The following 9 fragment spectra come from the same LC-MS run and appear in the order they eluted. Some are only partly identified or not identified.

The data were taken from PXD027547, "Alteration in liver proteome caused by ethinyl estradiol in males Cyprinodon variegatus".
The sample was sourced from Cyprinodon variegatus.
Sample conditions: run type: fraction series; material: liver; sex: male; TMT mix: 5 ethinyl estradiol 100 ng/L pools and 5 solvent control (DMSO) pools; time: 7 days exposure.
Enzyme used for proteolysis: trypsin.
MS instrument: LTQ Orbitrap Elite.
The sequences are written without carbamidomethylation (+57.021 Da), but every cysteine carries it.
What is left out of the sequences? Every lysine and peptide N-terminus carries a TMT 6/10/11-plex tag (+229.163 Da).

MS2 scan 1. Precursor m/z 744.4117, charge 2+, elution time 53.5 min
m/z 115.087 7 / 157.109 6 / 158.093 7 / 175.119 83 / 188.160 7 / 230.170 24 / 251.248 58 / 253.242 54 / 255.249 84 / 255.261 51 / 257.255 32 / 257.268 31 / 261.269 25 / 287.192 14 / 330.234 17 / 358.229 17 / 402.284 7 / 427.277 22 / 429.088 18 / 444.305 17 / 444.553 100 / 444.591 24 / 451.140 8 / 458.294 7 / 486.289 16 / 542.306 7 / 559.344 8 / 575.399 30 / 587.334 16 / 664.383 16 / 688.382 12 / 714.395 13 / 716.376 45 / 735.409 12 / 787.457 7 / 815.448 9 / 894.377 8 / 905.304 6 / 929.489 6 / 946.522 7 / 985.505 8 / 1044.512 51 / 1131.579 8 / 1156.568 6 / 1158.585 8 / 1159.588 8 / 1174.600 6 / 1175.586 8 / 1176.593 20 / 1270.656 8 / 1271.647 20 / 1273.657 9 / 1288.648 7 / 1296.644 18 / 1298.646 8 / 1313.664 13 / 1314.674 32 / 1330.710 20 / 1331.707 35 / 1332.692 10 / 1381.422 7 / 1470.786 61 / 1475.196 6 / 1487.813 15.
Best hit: GAQTEVNDLRR (0.99)
Calculated mass: 1486.8055 Da
Error: +2.3 ppm
Source protein: Keratin 18a, tandem duplicate 1 (A0A3Q2DAG1)
Position in protein: 297-307
Organism: Cyprinodon variegatus
Identified fragments:
m/z 115.087 7 [n/a] / 157.109 6 [y1-H2O] / 158.093 7 [y1-NH3] / 175.119 83 [y1] / 188.160 7 [n/a] / 230.170 24 [cleaved tag] / 251.248 58 [n/a] / 253.242 54 [n/a] / 255.249 84 [n/a] / 255.261 51 [n/a] / 257.255 32 [n/a] / 257.268 31 [n/a] / 261.269 25 [n/a] / 287.192 14 [b1] / 330.234 17 [a2] / 358.229 17 [b2] / 402.284 7 [n/a] / 427.277 22 [y3-NH3] / 429.088 18 [n/a] / 444.305 17 [y3] / 444.553 100 [n/a] / 444.591 24 [n/a] / 451.140 8 [n/a] / 458.294 7 [a3] / 486.289 16 [b3] / 542.306 7 [y4-NH3] / 559.344 8 [a4] / 575.399 30 [n/a] / 587.334 16 [b4] / 664.383 16 [n/a] / 688.382 12 [a5] / 714.395 13 [n/a] / 716.376 45 [b5] / 735.409 12 [precursor-H2O++] / 787.457 7 [a6] / 815.448 9 [b6] / 894.377 8 [n/a] / 905.304 6 [n/a] / 929.489 6 [b7] / 946.522 7 [n/a] / 985.505 8 [y8-NH3] / 1044.512 51 [b8] / 1131.579 8 [n/a] / 1156.568 6 [n/a] / 1158.585 8 [n/a] / 1159.588 8 [n/a] / 1174.600 6 [n/a] / 1175.586 8 [n/a] / 1176.593 20 [n/a] / 1270.656 8 [n/a] / 1271.647 20 [n/a] / 1273.657 9 [n/a] / 1288.648 7 [n/a] / 1296.644 18 [n/a] / 1298.646 8 [n/a] / 1313.664 13 [n/a] / 1314.674 32 [n/a] / 1330.710 20 [n/a] / 1331.707 35 [n/a] / 1332.692 10 [n/a] / 1381.422 7 [n/a] / 1470.786 61 [n/a] / 1475.196 6 [n/a] / 1487.813 15 [precursor].

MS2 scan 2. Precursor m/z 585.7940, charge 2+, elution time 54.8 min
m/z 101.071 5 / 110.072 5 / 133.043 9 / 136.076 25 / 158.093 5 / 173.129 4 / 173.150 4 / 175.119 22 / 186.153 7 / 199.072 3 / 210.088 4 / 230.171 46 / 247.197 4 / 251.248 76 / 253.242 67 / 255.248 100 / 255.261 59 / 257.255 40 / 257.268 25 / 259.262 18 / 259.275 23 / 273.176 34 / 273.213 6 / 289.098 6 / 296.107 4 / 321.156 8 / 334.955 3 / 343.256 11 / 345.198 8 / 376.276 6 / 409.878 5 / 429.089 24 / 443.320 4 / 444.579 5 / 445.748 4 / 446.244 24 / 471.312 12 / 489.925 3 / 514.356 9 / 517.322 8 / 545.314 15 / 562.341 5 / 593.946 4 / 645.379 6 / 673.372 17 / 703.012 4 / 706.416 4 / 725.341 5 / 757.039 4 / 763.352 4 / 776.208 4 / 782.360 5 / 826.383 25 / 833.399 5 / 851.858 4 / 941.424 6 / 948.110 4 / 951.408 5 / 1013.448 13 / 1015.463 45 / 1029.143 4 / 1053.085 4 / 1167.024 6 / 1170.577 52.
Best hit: DTVQCYR (0.85)
Calculated mass: 1169.5702 Da
Error: +2.8 ppm
Source protein: Myogenesis-regulating glycosidase (A0A3Q2ED73)
Position in protein: 125-131
Organism: Cyprinodon variegatus
Identified fragments:
m/z 101.071 5 [imm(Q)] / 110.072 5 [n/a] / 133.043 9 [imm(C(cam))] / 136.076 25 [imm(Y)] / 158.093 5 [y1-NH3] / 173.129 4 [n/a] / 173.150 4 [n/a] / 175.119 22 [y1] / 186.153 7 [n/a] / 199.072 3 [n/a] / 210.088 4 [n/a] / 230.171 46 [cleaved tag] / 247.197 4 [n/a] / 251.248 76 [n/a] / 253.242 67 [n/a] / 255.248 100 [n/a] / 255.261 59 [n/a] / 257.255 40 [n/a] / 257.268 25 [n/a] / 259.262 18 [n/a] / 259.275 23 [n/a] / 273.176 34 [n/a] / 273.213 6 [n/a] / 289.098 6 [n/a] / 296.107 4 [n/a] / 321.156 8 [y2-NH3] / 334.955 3 [n/a] / 343.256 11 [n/a] / 345.198 8 [b1] / 376.276 6 [n/a] / 409.878 5 [n/a] / 429.089 24 [n/a] / 443.320 4 [n/a] / 444.579 5 [n/a] / 445.748 4 [n/a] / 446.244 24 [b2] / 471.312 12 [n/a] / 489.925 3 [n/a] / 514.356 9 [n/a] / 517.322 8 [a3] / 545.314 15 [b3] / 562.341 5 [n/a] / 593.946 4 [n/a] / 645.379 6 [a4] / 673.372 17 [b4] / 703.012 4 [n/a] / 706.416 4 [n/a] / 725.341 5 [y5] / 757.039 4 [n/a] / 763.352 4 [n/a] / 776.208 4 [n/a] / 782.360 5 [n/a] / 826.383 25 [y6] / 833.399 5 [b5] / 851.858 4 [n/a] / 941.424 6 [n/a] / 948.110 4 [n/a] / 951.408 5 [n/a] / 1013.448 13 [n/a] / 1015.463 45 [n/a] / 1029.143 4 [n/a] / 1053.085 4 [n/a] / 1167.024 6 [n/a] / 1170.577 52 [precursor].

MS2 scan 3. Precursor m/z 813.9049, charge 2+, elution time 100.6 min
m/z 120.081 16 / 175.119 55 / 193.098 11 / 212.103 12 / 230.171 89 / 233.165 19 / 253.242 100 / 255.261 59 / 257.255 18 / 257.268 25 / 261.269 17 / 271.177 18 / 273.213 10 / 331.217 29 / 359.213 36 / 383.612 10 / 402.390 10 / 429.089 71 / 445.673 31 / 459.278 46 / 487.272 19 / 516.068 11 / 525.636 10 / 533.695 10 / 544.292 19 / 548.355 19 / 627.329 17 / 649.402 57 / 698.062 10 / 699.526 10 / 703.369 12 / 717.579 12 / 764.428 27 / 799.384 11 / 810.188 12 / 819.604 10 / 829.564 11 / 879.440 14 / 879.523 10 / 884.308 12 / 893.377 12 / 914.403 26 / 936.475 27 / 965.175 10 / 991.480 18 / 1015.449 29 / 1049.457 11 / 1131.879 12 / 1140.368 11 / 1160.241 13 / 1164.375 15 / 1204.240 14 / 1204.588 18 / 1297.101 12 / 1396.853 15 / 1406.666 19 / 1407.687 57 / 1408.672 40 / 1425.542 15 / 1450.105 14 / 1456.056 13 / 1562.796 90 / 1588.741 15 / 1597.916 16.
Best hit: EQGM[Oxidation]GDDTIFIR (0.99)
Calculated mass: 1625.7922 Da
Error: +1.9 ppm
Source protein: Protein AMBP (A0A3Q2E1V6)
Position in protein: 172-183
Organism: Cyprinodon variegatus
Identified fragments:
m/z 120.081 16 [imm(F)] / 175.119 55 [y1] / 193.098 11 [n/a] / 212.103 12 [n/a] / 230.171 89 [cleaved tag] / 233.165 19 [n/a] / 253.242 100 [n/a] / 255.261 59 [n/a] / 257.255 18 [n/a] / 257.268 25 [n/a] / 261.269 17 [n/a] / 271.177 18 [y2-NH3] / 273.213 10 [n/a] / 331.217 29 [a1] / 359.213 36 [b1] / 383.612 10 [n/a] / 402.390 10 [n/a] / 429.089 71 [n/a] / 445.673 31 [n/a] / 459.278 46 [a2] / 487.272 19 [b2] / 516.068 11 [n/a] / 525.636 10 [n/a] / 533.695 10 [n/a] / 544.292 19 [b3] / 548.355 19 [y4] / 627.329 17 [b4-CH4SO] / 649.402 57 [y5] / 698.062 10 [n/a] / 699.526 10 [n/a] / 703.369 12 [n/a] / 717.579 12 [n/a] / 764.428 27 [y6] / 799.384 11 [n/a] / 810.188 12 [n/a] / 819.604 10 [n/a] / 829.564 11 [n/a] / 879.440 14 [n/a] / 879.523 10 [n/a] / 884.308 12 [n/a] / 893.377 12 [n/a] / 914.403 26 [b7-CH4SO] / 936.475 27 [y8] / 965.175 10 [n/a] / 991.480 18 [n/a] / 1015.449 29 [b8-CH4SO] / 1049.457 11 [n/a] / 1131.879 12 [n/a] / 1140.368 11 [n/a] / 1160.241 13 [n/a] / 1164.375 15 [n/a] / 1204.240 14 [n/a] / 1204.588 18 [y11-CH4SO] / 1297.101 12 [n/a] / 1396.853 15 [n/a] / 1406.666 19 [n/a] / 1407.687 57 [n/a] / 1408.672 40 [n/a] / 1425.542 15 [n/a] / 1450.105 14 [n/a] / 1456.056 13 [n/a] / 1562.796 90 [n/a] / 1588.741 15 [n/a] / 1597.916 16 [n/a].

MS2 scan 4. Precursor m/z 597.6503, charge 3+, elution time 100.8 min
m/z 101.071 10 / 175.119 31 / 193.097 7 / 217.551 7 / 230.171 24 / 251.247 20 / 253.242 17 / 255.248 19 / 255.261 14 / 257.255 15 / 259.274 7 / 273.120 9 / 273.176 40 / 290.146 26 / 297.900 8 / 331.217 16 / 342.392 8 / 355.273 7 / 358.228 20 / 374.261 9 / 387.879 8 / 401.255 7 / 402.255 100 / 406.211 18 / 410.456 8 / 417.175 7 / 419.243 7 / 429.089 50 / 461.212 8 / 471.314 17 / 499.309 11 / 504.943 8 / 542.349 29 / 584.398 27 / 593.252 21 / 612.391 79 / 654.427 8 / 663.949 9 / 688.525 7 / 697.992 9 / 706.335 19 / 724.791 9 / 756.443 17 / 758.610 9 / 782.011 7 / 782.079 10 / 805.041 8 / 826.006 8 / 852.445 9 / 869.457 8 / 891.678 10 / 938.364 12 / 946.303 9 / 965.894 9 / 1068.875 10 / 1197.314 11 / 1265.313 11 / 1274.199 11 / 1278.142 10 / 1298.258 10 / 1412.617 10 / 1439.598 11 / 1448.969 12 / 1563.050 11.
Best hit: TAPLVGSTELSTDDR (0.99)
Calculated mass: 1789.9261 Da
Error: +1.7 ppm
Identified fragments:
m/z 101.071 10 [n/a] / 175.119 31 [y1] / 193.097 7 [n/a] / 217.551 7 [n/a] / 230.171 24 [cleaved tag] / 251.247 20 [n/a] / 253.242 17 [n/a] / 255.248 19 [n/a] / 255.261 14 [n/a] / 257.255 15 [n/a] / 259.274 7 [n/a] / 273.120 9 [y2-NH3] / 273.176 40 [n/a] / 290.146 26 [y2] / 297.900 8 [n/a] / 331.217 16 [b1] / 342.392 8 [n/a] / 355.273 7 [n/a] / 358.228 20 [n/a] / 374.261 9 [a2] / 387.879 8 [n/a] / 401.255 7 [n/a] / 402.255 100 [b2] / 406.211 18 [n/a] / 410.456 8 [n/a] / 417.175 7 [n/a] / 419.243 7 [n/a] / 429.089 50 [n/a] / 461.212 8 [n/a] / 471.314 17 [a3] / 499.309 11 [b3] / 504.943 8 [n/a] / 542.349 29 [n/a] / 584.398 27 [a4] / 593.252 21 [y5] / 612.391 79 [b4] / 654.427 8 [n/a] / 663.949 9 [n/a] / 688.525 7 [n/a] / 697.992 9 [n/a] / 706.335 19 [y6] / 724.791 9 [n/a] / 756.443 17 [n/a] / 758.610 9 [n/a] / 782.011 7 [n/a] / 782.079 10 [n/a] / 805.041 8 [n/a] / 826.006 8 [n/a] / 852.445 9 [n/a] / 869.457 8 [n/a] / 891.678 10 [n/a] / 938.364 12 [n/a] / 946.303 9 [n/a] / 965.894 9 [n/a] / 1068.875 10 [n/a] / 1197.314 11 [n/a] / 1265.313 11 [n/a] / 1274.199 11 [n/a] / 1278.142 10 [n/a] / 1298.258 10 [n/a] / 1412.617 10 [n/a] / 1439.598 11 [n/a] / 1448.969 12 [n/a] / 1563.050 11 [n/a].

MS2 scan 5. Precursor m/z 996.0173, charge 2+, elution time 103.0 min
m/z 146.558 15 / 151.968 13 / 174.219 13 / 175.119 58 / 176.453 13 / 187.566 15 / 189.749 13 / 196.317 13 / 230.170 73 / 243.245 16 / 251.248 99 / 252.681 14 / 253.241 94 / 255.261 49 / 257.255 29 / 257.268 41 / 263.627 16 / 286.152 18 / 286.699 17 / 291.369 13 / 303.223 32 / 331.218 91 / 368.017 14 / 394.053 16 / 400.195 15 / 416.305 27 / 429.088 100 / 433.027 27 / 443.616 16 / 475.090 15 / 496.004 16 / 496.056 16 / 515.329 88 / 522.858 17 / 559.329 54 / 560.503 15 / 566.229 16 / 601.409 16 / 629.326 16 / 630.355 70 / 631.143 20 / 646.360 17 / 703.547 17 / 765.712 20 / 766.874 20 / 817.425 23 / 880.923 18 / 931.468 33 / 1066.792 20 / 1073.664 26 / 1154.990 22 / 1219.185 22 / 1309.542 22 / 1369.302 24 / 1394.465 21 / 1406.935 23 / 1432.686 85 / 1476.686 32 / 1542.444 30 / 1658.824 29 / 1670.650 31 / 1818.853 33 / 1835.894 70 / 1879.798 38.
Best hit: TIDSGNNLTTDDIVQR (0.99)
Calculated mass: 1990.0170 Da
Error: +1.5 ppm
Identified fragments:
m/z 146.558 15 [n/a] / 151.968 13 [n/a] / 174.219 13 [n/a] / 175.119 58 [y1] / 176.453 13 [n/a] / 187.566 15 [n/a] / 189.749 13 [n/a] / 196.317 13 [n/a] / 230.170 73 [cleaved tag] / 243.245 16 [n/a] / 251.248 99 [n/a] / 252.681 14 [n/a] / 253.241 94 [n/a] / 255.261 49 [n/a] / 257.255 29 [n/a] / 257.268 41 [n/a] / 263.627 16 [n/a] / 286.152 18 [y2-NH3] / 286.699 17 [n/a] / 291.369 13 [n/a] / 303.223 32 [a1] / 331.218 91 [b1] / 368.017 14 [n/a] / 394.053 16 [n/a] / 400.195 15 [n/a] / 416.305 27 [a2] / 429.088 100 [n/a] / 433.027 27 [n/a] / 443.616 16 [n/a] / 475.090 15 [n/a] / 496.004 16 [n/a] / 496.056 16 [n/a] / 515.329 88 [y4] / 522.858 17 [n/a] / 559.329 54 [b3] / 560.503 15 [n/a] / 566.229 16 [n/a] / 601.409 16 [n/a] / 629.326 16 [n/a] / 630.355 70 [y5] / 631.143 20 [n/a] / 646.360 17 [b4] / 703.547 17 [n/a] / 765.712 20 [n/a] / 766.874 20 [n/a] / 817.425 23 [b6] / 880.923 18 [n/a] / 931.468 33 [b7] / 1066.792 20 [n/a] / 1073.664 26 [n/a] / 1154.990 22 [n/a] / 1219.185 22 [n/a] / 1309.542 22 [n/a] / 1369.302 24 [n/a] / 1394.465 21 [n/a] / 1406.935 23 [n/a] / 1432.686 85 [n/a] / 1476.686 32 [n/a] / 1542.444 30 [n/a] / 1658.824 29 [n/a] / 1670.650 31 [n/a] / 1818.853 33 [n/a] / 1835.894 70 [n/a] / 1879.798 38 [n/a].

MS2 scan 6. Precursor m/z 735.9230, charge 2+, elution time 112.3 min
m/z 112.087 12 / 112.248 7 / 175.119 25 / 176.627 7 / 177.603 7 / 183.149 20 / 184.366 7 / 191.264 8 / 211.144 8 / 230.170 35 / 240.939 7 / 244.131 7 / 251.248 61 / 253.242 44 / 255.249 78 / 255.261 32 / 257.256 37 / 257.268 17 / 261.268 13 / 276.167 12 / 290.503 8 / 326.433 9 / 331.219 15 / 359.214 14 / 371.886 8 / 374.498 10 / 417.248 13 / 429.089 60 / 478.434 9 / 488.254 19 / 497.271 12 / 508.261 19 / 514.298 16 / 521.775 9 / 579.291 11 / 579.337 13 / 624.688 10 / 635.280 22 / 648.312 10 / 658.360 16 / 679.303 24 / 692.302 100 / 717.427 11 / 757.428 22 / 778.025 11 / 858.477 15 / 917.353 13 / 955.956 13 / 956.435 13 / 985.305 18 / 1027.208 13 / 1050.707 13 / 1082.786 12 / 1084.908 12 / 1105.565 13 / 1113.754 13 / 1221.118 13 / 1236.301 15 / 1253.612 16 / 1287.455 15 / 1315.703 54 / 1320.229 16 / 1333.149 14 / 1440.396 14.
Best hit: EELGVTVPIER (0.90)
Calculated mass: 1469.8292 Da
Error: +1.5 ppm
Source protein: Nudix hydrolase 8 (A0A3Q2D5L6)
Position in protein: 291-301
Organism: Cyprinodon variegatus
Identified fragments:
m/z 112.087 12 [imm(R-NH3)] / 112.248 7 [n/a] / 175.119 25 [y1] / 176.627 7 [n/a] / 177.603 7 [n/a] / 183.149 20 [n/a] / 184.366 7 [n/a] / 191.264 8 [n/a] / 211.144 8 [n/a] / 230.170 35 [cleaved tag] / 240.939 7 [n/a] / 244.131 7 [n/a] / 251.248 61 [n/a] / 253.242 44 [n/a] / 255.249 78 [n/a] / 255.261 32 [n/a] / 257.256 37 [n/a] / 257.268 17 [n/a] / 261.268 13 [n/a] / 276.167 12 [n/a] / 290.503 8 [n/a] / 326.433 9 [n/a] / 331.219 15 [a1] / 359.214 14 [b1] / 371.886 8 [n/a] / 374.498 10 [n/a] / 417.248 13 [y3] / 429.089 60 [n/a] / 478.434 9 [n/a] / 488.254 19 [b2] / 497.271 12 [y4-NH3] / 508.261 19 [n/a] / 514.298 16 [y4] / 521.775 9 [n/a] / 579.291 11 [n/a] / 579.337 13 [n/a] / 624.688 10 [n/a] / 635.280 22 [n/a] / 648.312 10 [n/a] / 658.360 16 [b4] / 679.303 24 [n/a] / 692.302 100 [n/a] / 717.427 11 [n/a] / 757.428 22 [b5] / 778.025 11 [n/a] / 858.477 15 [b6] / 917.353 13 [n/a] / 955.956 13 [n/a] / 956.435 13 [n/a] / 985.305 18 [n/a] / 1027.208 13 [n/a] / 1050.707 13 [n/a] / 1082.786 12 [n/a] / 1084.908 12 [n/a] / 1105.565 13 [n/a] / 1113.754 13 [n/a] / 1221.118 13 [n/a] / 1236.301 15 [n/a] / 1253.612 16 [n/a] / 1287.455 15 [n/a] / 1315.703 54 [n/a] / 1320.229 16 [n/a] / 1333.149 14 [n/a] / 1440.396 14 [n/a].

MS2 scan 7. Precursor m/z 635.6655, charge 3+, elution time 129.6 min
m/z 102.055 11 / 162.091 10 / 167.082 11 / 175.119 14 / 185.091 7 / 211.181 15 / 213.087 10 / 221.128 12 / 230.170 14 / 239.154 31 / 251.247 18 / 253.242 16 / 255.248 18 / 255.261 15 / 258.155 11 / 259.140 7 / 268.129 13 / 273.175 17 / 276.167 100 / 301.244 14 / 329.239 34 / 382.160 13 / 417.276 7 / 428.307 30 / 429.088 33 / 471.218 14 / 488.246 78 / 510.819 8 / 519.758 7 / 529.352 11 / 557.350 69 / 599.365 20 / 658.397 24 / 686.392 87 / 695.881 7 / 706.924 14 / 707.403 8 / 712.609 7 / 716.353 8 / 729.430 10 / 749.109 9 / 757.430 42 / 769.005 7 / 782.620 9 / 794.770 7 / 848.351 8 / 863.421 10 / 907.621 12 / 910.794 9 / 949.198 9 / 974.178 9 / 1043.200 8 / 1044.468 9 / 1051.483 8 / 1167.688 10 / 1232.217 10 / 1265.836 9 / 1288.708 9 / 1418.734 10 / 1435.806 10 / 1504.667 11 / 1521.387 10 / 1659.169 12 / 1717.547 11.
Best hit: VVEEAPSTFLDPDTR (0.99)
Calculated mass: 1903.9730 Da
Error: +0.9 ppm
Identified fragments:
m/z 102.055 11 [imm(E)] / 162.091 10 [n/a] / 167.082 11 [internal PS-H2O] / 175.119 14 [y1] / 185.091 7 [internal PS] / 211.181 15 [n/a] / 213.087 10 [internal DP] / 221.128 12 [n/a] / 230.170 14 [cleaved tag] / 239.154 31 [n/a] / 251.247 18 [n/a] / 253.242 16 [n/a] / 255.248 18 [n/a] / 255.261 15 [n/a] / 258.155 11 [y2-H2O] / 259.140 7 [y2-NH3] / 268.129 13 [n/a] / 273.175 17 [n/a] / 276.167 100 [y2] / 301.244 14 [a1] / 329.239 34 [b1] / 382.160 13 [n/a] / 417.276 7 [n/a] / 428.307 30 [b2] / 429.088 33 [n/a] / 471.218 14 [y4-NH3] / 488.246 78 [y4] / 510.819 8 [n/a] / 519.758 7 [n/a] / 529.352 11 [a3] / 557.350 69 [b3] / 599.365 20 [n/a] / 658.397 24 [a4] / 686.392 87 [b4] / 695.881 7 [n/a] / 706.924 14 [n/a] / 707.403 8 [n/a] / 712.609 7 [n/a] / 716.353 8 [y6] / 729.430 10 [a5] / 749.109 9 [n/a] / 757.430 42 [b5] / 769.005 7 [n/a] / 782.620 9 [n/a] / 794.770 7 [n/a] / 848.351 8 [n/a] / 863.421 10 [y7] / 907.621 12 [n/a] / 910.794 9 [n/a] / 949.198 9 [n/a] / 974.178 9 [n/a] / 1043.200 8 [n/a] / 1044.468 9 [n/a] / 1051.483 8 [n/a] / 1167.688 10 [n/a] / 1232.217 10 [n/a] / 1265.836 9 [n/a] / 1288.708 9 [n/a] / 1418.734 10 [n/a] / 1435.806 10 [n/a] / 1504.667 11 [n/a] / 1521.387 10 [n/a] / 1659.169 12 [n/a] / 1717.547 11 [n/a].

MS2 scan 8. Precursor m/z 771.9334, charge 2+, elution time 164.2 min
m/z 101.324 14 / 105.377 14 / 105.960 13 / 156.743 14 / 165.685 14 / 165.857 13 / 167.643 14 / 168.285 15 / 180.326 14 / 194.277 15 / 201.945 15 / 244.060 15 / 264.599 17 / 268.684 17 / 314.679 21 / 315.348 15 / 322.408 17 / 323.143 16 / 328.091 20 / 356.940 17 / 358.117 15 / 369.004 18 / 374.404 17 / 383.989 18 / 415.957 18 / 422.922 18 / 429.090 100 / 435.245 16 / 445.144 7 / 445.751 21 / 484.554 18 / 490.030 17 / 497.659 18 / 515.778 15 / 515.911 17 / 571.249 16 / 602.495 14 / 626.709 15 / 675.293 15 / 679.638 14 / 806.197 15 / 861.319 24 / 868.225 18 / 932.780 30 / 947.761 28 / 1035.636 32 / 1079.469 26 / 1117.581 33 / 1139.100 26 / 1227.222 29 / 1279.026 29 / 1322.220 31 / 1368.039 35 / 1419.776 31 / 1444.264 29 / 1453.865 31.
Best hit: unidentified

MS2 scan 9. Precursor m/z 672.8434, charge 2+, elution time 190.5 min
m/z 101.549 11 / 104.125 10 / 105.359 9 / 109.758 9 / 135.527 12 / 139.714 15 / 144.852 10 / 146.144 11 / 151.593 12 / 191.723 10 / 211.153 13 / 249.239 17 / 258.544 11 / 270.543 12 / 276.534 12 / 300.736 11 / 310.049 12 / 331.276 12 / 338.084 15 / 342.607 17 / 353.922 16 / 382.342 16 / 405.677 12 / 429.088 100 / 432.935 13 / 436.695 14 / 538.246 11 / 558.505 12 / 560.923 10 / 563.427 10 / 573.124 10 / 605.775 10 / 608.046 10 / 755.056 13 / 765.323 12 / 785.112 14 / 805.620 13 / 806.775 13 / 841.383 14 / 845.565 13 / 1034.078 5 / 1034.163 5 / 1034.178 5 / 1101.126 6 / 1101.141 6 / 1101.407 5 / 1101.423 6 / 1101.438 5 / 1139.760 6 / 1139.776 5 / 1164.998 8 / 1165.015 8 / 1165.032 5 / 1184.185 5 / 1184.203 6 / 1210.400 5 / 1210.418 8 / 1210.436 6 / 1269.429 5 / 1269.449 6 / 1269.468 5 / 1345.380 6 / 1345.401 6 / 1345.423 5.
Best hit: unknown